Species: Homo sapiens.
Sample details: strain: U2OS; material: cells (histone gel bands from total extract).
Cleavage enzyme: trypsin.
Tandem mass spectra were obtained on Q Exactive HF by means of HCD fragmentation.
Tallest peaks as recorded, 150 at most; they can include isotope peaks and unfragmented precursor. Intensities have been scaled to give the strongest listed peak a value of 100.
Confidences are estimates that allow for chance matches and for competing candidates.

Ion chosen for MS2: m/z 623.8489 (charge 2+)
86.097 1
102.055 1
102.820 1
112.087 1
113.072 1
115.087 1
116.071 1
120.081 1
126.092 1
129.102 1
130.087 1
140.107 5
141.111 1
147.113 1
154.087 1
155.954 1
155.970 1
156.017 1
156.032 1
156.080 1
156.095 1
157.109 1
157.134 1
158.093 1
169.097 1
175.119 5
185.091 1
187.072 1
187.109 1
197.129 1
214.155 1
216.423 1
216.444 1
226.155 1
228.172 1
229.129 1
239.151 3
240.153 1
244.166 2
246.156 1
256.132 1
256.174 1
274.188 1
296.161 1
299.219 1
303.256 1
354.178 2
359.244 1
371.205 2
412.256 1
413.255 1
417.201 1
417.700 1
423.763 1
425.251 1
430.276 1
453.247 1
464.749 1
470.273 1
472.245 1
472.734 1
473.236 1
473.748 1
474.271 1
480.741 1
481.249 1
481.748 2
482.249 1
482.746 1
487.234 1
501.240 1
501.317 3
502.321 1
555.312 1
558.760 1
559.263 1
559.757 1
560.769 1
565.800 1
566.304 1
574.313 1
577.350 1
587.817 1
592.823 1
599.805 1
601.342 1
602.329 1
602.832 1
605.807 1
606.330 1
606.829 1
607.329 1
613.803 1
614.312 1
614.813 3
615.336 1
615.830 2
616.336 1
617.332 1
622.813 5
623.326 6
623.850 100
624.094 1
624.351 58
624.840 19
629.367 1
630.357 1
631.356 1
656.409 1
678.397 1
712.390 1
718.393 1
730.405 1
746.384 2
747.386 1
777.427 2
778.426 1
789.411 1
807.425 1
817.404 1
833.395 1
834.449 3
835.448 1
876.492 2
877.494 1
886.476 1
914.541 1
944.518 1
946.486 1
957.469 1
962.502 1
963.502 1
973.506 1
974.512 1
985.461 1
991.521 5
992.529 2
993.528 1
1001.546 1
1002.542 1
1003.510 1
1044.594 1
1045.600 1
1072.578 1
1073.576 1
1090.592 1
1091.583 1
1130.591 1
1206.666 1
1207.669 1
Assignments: 175.119: y1 +R, 246.156: y2 +A, 430.276: y3 +K(+56.03), 501.317: y4 +A, 630.357: y5 +E, 777.427: y6 +F, 876.492: y7 +V, 991.521: y8 +D, 574.313: y9 2+ +R, 256.174: b2 +VR, 371.205: b3 +D, 470.273: b4 +V, 746.384: b6 +FE, 1001.546: b8 +AK(+56.03), 1072.578: b9 +A, 157.109: y1-H2O, 158.093: y1-NH3, 229.129: y2-NH3, 973.506: y8-H2O, 1130.591: y9-NH3, 565.800: y9-NH3 2+, 239.151: b2-NH3, 354.178: b3-NH3, 453.247: b4-NH3, 718.393: a6, 615.336: precursor-NH3 2+, 623.850: precursor 2+, 102.055: imm E, 112.087: imm R-NH3, 120.081: imm F, 240.153: b2-NH3 isotope, 502.321: y4 isotope, 566.304: y9-NH3 2+ isotope, 624.351: precursor 2+ isotope, 631.356: y5 isotope, 747.386: b6 isotope, 778.426: y6 isotope, 877.494: y7 isotope, 974.512: y8-H2O isotope, 992.529: y8 isotope, 993.528: y8 2nd isotope, 1002.542: b8 isotope, 1073.576: b9 isotope
Rank 1: VRDVFEAK(+56.03)AR - probable
Elemental formula: C55H91N17O16
Calculated mass: 1245.6830 Da
Precursor mass error: +0.2 ppm
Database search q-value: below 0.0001
Species: Homo sapiens
Observed mass: 1245.683 Da
Order taken from the database: none